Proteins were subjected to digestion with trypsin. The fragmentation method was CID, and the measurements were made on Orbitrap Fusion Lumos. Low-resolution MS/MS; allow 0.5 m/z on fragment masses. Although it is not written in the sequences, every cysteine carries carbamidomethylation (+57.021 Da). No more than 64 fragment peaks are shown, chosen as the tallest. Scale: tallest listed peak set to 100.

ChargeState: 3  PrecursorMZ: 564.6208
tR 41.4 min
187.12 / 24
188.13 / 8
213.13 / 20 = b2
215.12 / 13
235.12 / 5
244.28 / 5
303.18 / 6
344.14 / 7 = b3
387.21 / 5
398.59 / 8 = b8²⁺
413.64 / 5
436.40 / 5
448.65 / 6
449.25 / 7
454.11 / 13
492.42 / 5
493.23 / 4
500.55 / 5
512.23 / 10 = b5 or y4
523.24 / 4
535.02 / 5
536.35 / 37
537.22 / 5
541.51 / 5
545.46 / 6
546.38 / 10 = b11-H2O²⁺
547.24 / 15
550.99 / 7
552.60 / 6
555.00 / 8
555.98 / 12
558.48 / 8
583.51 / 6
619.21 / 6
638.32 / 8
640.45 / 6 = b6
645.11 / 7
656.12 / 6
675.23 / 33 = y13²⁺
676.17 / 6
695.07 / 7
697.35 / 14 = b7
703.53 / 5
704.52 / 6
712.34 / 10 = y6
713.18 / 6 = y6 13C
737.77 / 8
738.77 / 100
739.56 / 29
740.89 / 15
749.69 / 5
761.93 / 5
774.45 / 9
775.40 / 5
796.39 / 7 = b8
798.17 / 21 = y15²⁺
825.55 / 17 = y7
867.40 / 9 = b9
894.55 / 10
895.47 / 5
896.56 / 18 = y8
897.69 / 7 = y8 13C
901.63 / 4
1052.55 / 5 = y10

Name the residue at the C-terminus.
Lysine, written K.

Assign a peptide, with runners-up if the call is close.
PDMPAQGVAIEAHLDK (prob. 0.99)